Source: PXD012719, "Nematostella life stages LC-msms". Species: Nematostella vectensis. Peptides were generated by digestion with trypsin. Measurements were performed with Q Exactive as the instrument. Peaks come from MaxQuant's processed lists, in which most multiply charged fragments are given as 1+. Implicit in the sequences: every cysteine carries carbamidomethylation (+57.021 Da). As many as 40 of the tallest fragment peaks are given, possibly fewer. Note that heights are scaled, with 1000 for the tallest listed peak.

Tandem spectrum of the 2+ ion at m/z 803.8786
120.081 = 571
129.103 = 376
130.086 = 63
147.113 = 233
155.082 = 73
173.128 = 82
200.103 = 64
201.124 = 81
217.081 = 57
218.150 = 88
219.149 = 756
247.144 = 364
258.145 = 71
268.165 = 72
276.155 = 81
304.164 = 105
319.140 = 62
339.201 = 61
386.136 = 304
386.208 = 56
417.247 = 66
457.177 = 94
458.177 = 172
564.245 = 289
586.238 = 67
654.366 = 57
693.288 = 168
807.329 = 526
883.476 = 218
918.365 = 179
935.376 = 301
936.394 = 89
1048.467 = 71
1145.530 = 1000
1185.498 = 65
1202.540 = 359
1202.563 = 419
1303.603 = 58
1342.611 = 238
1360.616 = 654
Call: VFGTGPLQNECQEK - confident
Modifications: only the fixed ones; Elemental formula: C68H107N19O24S; Theoretical neutral mass: 1605.7457 Da; Precursor error: -1.9 ppm; Share of listed intensity explained: 78%; Bonds covered: 11 of 13; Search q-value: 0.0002; Protein: Integrin beta (NEMVEDRAFT_v1g123281, A7SM23); Protein positions: 611-624; Taxon: Nematostella vectensis; Order taken from the database: V1-F2, C11-Q12
Ions assigned:
120.081 = 571 <F immonium>
129.103 = 376 <y1-H2O+>
130.086 = 63 <y1-NH3+>
147.113 = 233 <y1+>
155.082 = 73 <internal GP>
173.128 = 82 <unknown>
200.103 = 64 <unknown>
201.124 = 81 <unknown>
217.081 = 57 <unknown>
218.150 = 88 <unknown>
219.149 = 756 <a2+>
247.144 = 364 <b2+>
258.145 = 71 <y2-H2O+>
268.165 = 72 <internal GPL>
276.155 = 81 <y2+>
304.164 = 105 <b3+>
319.140 = 62 <unknown>
339.201 = 61 <internal PLQ>
386.136 = 304 <unknown>
386.208 = 56 <y3-H2O+>
417.247 = 66 <unknown>
457.177 = 94 <unknown>
458.177 = 172 <unknown>
564.245 = 289 <y4+>
586.238 = 67 <unknown>
654.366 = 57 <b7-H2O+>
693.288 = 168 <y5+>
807.329 = 526 <y6+>
883.476 = 218 <unknown>
918.365 = 179 <y7-NH3+>
935.376 = 301 <y7+>
936.394 = 89 <unknown>
1048.467 = 71 <y8+>
1145.530 = 1000 <y9+>
1185.498 = 65 <unknown>
1202.540 = 359 <y10+>
1202.563 = 419 <unknown>
1303.603 = 58 <y11+>
1342.611 = 238 <y12-H2O+>
1360.616 = 654 <y12+>